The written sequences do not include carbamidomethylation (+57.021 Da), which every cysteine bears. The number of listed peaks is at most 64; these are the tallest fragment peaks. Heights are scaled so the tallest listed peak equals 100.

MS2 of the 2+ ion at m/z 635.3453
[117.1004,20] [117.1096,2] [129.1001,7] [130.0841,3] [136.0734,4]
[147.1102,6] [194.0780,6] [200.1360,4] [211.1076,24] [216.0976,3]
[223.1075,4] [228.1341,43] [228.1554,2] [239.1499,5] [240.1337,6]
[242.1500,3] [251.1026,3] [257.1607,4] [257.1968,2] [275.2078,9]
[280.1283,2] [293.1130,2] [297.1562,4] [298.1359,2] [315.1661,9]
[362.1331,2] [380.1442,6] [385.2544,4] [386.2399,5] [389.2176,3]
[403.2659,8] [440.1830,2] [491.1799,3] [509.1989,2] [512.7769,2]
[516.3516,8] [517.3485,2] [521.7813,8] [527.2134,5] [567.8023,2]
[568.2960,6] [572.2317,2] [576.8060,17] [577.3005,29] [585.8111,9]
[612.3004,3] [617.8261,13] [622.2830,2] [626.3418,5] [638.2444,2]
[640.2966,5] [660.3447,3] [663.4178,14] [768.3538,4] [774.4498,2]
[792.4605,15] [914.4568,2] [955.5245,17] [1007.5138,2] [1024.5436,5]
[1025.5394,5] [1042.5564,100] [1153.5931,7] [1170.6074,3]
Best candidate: VQSYEFLQKK [0.99]
PTMs: none
Chemical formula: C59H92N14O17
Calculated mass: 1268.6765 Da
Source protein: DNA-directed RNA polymerase III subunit RPC5 (POLR3E, Q9NVU0)
Annotation:
ion	m/z
y1-NH3	130.0841
immonium Y	136.0734
y1	147.1102
b2-NH3	211.1076
internal QS	216.0976
internal SY-CO	223.1075
b2	228.1341
internal LQ	242.1500
internal SY	251.1026
internal QK	257.1607
y2-H2O	257.1968
y2	275.2078
internal YE	293.1130
b3-H2O	297.1562
b3-NH3	298.1359
b3	315.1661
internal SYE-H2O	362.1331
internal SYE	380.1442
y3-H2O	385.2544
y3-NH3	386.2399
internal FLQ	389.2176
y3	403.2659
internal YEF	440.1830
y8-H2O++	512.7769
y4	516.3516
y8++	521.7813
internal SYEF	527.2134
y9-H2O++	576.8060
y9-NH3++	577.3005
y9++	585.8111
parent-H2O++	626.3418
y5	663.4178
y6-H2O	774.4498
y6	792.4605
y7	955.5245
y8-H2O	1024.5436
y8-H2O iso1	1025.5394
y8	1042.5564
y9-NH3	1153.5931
y9	1170.6074

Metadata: This sample is of Homo sapiens origin. The digesting enzyme was trypsin. Fragmentation = HCD.